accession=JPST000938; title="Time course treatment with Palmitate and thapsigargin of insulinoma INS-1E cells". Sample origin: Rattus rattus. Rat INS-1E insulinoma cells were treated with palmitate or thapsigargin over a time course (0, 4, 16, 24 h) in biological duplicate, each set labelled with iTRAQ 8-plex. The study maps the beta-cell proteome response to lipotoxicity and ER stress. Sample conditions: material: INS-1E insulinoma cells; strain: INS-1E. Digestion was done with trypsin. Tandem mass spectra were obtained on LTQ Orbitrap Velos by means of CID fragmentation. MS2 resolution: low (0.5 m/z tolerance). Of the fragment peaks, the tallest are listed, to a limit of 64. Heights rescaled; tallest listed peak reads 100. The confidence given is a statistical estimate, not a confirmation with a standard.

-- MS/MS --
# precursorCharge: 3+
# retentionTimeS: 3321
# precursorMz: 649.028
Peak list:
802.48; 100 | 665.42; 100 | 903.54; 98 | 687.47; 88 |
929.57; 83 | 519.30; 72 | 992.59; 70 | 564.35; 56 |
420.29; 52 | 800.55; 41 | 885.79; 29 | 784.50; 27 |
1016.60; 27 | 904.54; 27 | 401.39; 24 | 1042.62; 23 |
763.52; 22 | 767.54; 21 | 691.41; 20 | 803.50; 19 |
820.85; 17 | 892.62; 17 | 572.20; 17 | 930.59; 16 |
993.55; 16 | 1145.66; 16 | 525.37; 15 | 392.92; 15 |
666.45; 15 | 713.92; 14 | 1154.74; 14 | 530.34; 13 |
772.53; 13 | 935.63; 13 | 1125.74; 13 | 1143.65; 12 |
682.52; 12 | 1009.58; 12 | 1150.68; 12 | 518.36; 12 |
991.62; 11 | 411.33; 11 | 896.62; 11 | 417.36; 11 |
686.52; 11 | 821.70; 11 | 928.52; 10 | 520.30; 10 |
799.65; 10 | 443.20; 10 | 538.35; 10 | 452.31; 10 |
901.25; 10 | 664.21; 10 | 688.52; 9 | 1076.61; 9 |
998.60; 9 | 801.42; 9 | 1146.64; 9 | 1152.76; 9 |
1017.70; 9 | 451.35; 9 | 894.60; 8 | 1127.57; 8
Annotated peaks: 417.36 is y3 +LER | 564.35 is y4 +F | 665.42 is y5 +T | 802.48 is y6 +H | 903.54 is y7 +T | 452.31 is y7(2+) | 1016.60 is y8 +I | 1145.66 is y9 +E | 713.92 is y12(2+) +PAI | 763.52 is y13(2+) +V | 420.29 is b1 +(itraq8)-D | 519.30 is b2 +V | 687.47 is b4 +PA | 800.55 is b5 +I | 929.57 is b6 +E | 1042.62 is b7 +I | 1143.65 is b8 +T | 691.41 is b10(2+) +HT | 784.50 is y6-18 | 1125.74 is b8-18 | 772.53 is a5 | 520.30 is b2 13C | 666.45 is y5 13C | 688.52 is b4 13C | 801.42 is b5 13C | 803.50 is y6 13C | 904.54 is y7 13C | 930.59 is b6 13C | 1017.70 is y8 13C | 1146.64 is y9 13C
Candidate: (itraq8)-DVPAIEITHTFLER [99%]
Modified residues: an iTRAQ 8-plex tag on the N-terminus; Calculated monoisotopic mass: 1944.0623 Da; Share of listed intensity explained: 67%; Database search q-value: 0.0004; Observed mass: 1944.062 Da; Order not shown by the fragments: P3-A4, L12-R14